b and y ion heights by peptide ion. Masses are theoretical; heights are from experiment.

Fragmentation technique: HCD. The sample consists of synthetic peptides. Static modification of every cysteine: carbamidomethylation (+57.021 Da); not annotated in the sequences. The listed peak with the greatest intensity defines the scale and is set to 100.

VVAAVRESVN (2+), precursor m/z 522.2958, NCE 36
[133.061,23] (y1)
[199.144,42] (b2)
[232.129,2] (y2)
[270.181,10] (b3)
[319.161,1] (y3)
[341.218,3] (b4)
[406.735,1] (b8^2)
[423.227,1] (y8^2)
[440.287,1] (b5)
[448.204,1] (y4)
[596.388,1] (b6)
[604.305,7] (y5)
[703.373,11] (y6)
[725.430,1] (b7)
[774.410,21] (y7)
[812.462,9] (b8)
[845.448,100] (y8)
[911.531,3] (b9)
[944.516,9] (y9)

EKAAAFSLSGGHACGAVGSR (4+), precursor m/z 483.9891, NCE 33
[175.119,6] (y1)
[209.624,1] (y4^2)
[258.145,4] (b2)
[262.151,1] (y2)
[309.666,1] (b6^2)
[319.172,16] (y3)
[329.182,3] (b3)
[353.182,1] (b7^2)
[400.219,2] (b4)
[418.241,10] (y4)
[453.240,10] (b9^2)
[457.717,19] (y9^2)
[463.219,1] (b14^3)
[471.256,4] (b5)
[486.227,8] (y10^2)
[489.278,4] (y5)
[514.738,28] (y11^2)
[546.299,13] (y6)
[558.254,100] (y12^2)
[614.796,18] (y13^2)
[618.325,4] (b6)
[658.312,12] (y14^2)
[705.357,9] (b7)
[706.330,29] (y7)
[722.836,2] (b15^2)
[777.367,30] (y8)
[818.441,1] (b8)
[914.426,1] (y9)
[971.448,1] (y10)
[1028.469,1] (y11)
[1115.501,2] (y12)

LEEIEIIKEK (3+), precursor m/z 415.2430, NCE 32
[147.113,19] (y1)
[243.134,100] (b2)
[259.171,2] (y4^2)
[276.155,44] (y2)
[315.713,4] (y5^2)
[372.177,38] (b3)
[380.234,6] (y6^2)
[404.250,90] (y3)
[436.776,17] (y7^2)
[485.261,6] (b4)
[501.298,5] (y8^2)
[517.334,92] (y4)
[565.819,5] (y9^2)
[614.303,4] (b5)
[630.419,75] (y5)
[759.461,95] (y6)
[872.545,29] (y7)
[1001.588,2] (y8)